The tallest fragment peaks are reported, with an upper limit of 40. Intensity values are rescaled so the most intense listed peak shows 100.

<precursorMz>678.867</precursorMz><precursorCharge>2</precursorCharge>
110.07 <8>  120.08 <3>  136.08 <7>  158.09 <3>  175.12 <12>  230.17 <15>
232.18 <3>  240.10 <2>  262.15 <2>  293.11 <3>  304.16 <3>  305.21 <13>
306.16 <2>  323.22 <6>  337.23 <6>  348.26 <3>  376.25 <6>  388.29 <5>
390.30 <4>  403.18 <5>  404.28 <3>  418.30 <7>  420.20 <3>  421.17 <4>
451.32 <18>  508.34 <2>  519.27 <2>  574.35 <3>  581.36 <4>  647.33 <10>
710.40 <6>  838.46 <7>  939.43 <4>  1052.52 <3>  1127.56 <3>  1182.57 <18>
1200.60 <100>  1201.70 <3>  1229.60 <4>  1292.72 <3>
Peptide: [TMTpro]-LYEQVNMR 0.99
Mods: a TMTpro tag on the N-terminus
Intensity explained: 29%
Bonds covered: 7 of 7
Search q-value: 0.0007
Organism: Mus musculus
Order taken from the database: none
Matched peaks:
136.08  imm Y
158.09  y1-NH3
175.12  y1
305.21  tag ion
306.16  y2
390.30  a1
403.18  y3-NH3
418.30  b1
420.20  y3
421.17  YEQ internal
519.27  y4
581.36  b2
647.33  y5
710.40  b3
838.46  b4
939.43  y7

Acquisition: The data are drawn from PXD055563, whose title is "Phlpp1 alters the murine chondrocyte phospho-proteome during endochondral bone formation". Biological source: Mus musculus. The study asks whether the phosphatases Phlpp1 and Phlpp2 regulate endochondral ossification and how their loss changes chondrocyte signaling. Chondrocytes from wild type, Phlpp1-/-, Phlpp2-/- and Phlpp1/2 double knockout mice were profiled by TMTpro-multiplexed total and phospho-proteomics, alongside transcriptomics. Conditions of this sample: material: chondrocytes; extract: total protein (unenriched); fraction: 04. Cleavage enzyme: trypsin. The instrument in this experiment was Orbitrap Fusion Lumos.